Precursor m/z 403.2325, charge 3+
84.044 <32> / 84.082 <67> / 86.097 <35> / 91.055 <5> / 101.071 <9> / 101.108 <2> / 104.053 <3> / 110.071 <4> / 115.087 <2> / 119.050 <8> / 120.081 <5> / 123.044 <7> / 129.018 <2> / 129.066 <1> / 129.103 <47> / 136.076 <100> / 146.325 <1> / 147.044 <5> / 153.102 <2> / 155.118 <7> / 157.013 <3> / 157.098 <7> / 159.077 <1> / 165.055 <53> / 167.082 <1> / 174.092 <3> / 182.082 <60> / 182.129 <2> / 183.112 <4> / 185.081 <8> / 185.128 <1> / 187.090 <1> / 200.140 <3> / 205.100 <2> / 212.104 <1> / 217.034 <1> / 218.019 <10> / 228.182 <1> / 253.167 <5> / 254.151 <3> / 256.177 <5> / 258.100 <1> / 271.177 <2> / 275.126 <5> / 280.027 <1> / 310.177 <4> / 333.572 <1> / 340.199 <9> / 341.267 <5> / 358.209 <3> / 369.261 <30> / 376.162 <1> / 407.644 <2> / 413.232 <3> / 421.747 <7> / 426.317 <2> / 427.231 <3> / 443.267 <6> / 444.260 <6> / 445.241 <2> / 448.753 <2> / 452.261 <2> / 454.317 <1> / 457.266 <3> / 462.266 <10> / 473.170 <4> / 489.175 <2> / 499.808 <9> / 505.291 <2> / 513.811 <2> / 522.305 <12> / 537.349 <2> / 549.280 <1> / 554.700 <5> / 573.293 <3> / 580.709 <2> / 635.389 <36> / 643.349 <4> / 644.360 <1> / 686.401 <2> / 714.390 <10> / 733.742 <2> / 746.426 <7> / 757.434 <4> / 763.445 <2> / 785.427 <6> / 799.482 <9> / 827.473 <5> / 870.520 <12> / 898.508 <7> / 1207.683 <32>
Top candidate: KAASSQLRALY
Match probability: 0.99
Could also be: none
Elemental formula: C53H90N16O16
Calculated monoisotopic mass: 1206.6721 Da
Mass error: +3.0 ppm
Share of listed intensity explained: 55%
From protein: E3 ubiquitin-protein ligase listerin (LTN1, O94822)
Organism: Homo sapiens
Order not shown by the fragments: K1-A2
Fragment assignments: 182.082 is y1 +Y; 522.305 is y4 +RAL; 635.389 is y5 +L; 763.445 is y6 +Q; 200.140 is b2 +KA; 271.177 is b3 +A; 358.209 is b4 +S; 445.241 is b5 +S; 421.747 is b8²⁺ +QLR; 457.266 is b9²⁺ +A; 513.811 is b10²⁺ +L; 746.426 is y6-NH3; 182.129 is b2-H2O; 183.112 is b2-NH3; 253.167 is b3-H2O; 254.151 is b3-NH3; 340.199 is b4-H2O; 427.231 is b5-H2O; 413.232 is b8-NH3²⁺; 448.753 is b9-NH3²⁺; 505.291 is b10-NH3²⁺; 101.108 is a1; 1207.683 is parent; 454.317 is LRAL internal; 84.044 is imm(Q-NH3); 84.082 is imm(K-NH3); 86.097 is imm(L/I); 101.071 is imm(Q); 136.076 is imm(Y)

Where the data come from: The sample was sourced from Homo sapiens. Sample conditions: extract: MHC class I immunoprecipitated peptides. No enzymatic digestion preceded the measurement of these peptides. The instrument was orbitrap.